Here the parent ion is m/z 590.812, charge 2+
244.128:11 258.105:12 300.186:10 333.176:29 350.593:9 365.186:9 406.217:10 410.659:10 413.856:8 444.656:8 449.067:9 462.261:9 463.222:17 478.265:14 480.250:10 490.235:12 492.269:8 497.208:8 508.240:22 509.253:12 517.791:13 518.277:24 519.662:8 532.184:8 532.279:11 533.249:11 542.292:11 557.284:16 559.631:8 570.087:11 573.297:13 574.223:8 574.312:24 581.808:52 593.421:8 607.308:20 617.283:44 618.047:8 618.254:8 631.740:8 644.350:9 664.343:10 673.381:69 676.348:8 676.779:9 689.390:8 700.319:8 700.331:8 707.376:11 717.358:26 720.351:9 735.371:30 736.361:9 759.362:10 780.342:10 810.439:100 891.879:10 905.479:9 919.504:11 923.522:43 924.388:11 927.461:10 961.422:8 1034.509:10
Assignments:
m/z 333.176: y3
m/z 574.312: y5
m/z 673.381: y6
m/z 810.439: y7
m/z 923.522: y8
m/z 462.261: y8²⁺
m/z 258.105: b2
m/z 508.240: b4
m/z 607.308: b5
m/z 735.371: b6
m/z 1034.509: b9
m/z 244.128: y2-H2O
m/z 557.284: y5-NH3
m/z 490.235: b4-H2O
m/z 717.358: b6-H2O
m/z 509.253: b9-NH3²⁺
m/z 480.250: a4
m/z 707.376: a6
m/z 581.808: precursor-H2O²⁺
Best candidate: EQLHVQLADK (secure)
Monoisotopic mass: 1179.6248 Da
Bond coverage: 7 of 9
Termini: one end was not made by the enzyme
Order taken from the database: E1-Q2, A8-D9

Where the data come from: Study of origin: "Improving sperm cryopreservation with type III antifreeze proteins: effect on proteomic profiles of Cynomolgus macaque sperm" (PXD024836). Sample conditions: organism: Macaca fascicularis; material: sperm. Proteins were proteolysed with trypsin. The instrument in this experiment was timsTOF Pro.